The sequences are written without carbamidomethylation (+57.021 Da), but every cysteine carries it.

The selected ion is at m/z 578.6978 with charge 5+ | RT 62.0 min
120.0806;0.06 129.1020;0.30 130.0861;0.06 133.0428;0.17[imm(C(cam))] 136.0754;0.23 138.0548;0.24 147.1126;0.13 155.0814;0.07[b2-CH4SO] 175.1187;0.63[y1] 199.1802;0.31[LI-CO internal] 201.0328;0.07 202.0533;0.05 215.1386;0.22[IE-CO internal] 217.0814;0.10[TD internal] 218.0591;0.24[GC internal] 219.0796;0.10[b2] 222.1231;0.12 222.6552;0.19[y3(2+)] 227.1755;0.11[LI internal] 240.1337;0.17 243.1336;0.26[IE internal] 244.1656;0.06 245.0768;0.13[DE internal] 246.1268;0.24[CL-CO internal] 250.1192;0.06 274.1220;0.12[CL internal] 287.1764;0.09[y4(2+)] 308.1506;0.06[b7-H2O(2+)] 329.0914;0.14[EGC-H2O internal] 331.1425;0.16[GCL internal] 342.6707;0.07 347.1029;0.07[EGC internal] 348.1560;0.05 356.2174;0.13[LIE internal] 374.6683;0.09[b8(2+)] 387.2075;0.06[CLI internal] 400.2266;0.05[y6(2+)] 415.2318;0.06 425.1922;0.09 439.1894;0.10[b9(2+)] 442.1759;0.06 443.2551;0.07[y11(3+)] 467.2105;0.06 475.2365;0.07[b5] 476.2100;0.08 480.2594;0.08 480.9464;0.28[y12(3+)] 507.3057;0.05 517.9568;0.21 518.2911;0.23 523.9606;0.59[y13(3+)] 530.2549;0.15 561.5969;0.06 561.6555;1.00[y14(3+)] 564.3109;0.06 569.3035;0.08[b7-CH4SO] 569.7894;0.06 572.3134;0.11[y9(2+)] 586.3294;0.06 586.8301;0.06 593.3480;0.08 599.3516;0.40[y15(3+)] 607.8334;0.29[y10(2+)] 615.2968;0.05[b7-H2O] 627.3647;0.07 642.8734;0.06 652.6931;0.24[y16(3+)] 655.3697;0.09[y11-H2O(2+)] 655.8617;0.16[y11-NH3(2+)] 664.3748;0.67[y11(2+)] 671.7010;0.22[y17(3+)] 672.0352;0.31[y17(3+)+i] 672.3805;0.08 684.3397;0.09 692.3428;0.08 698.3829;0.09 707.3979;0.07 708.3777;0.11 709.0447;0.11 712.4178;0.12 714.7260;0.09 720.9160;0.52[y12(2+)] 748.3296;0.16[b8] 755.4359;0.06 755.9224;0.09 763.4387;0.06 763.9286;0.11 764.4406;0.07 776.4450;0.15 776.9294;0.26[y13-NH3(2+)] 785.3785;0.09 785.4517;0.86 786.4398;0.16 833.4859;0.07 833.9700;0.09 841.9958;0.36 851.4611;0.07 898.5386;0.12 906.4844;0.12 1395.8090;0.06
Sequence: AM[+15.9949]KGAGTDEGCLIEILASRTPEEIRR
Probability: 99%
Elemental formula: C119H205N37O42S2
Explained intensity: 59%
Protein: Annexin A4 (ANXA4, P09525)
Taxon: Homo sapiens
Residues whose order the peaks leave open: A1-M2, K3-A5, G6-D8, S18-T20, P21-E22, I24-R25

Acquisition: Species sampled: Homo sapiens. Recorded for this sample: clinical group: histologically normal; time: fetal; material: gut; extract: basic reversed-phase peptide fractionation; method: basic reversed-phase fractionation, LTQ Orbitrap Elite; fraction: 20. The proteins had been digested by trypsin. Peptides were fragmented with HCD.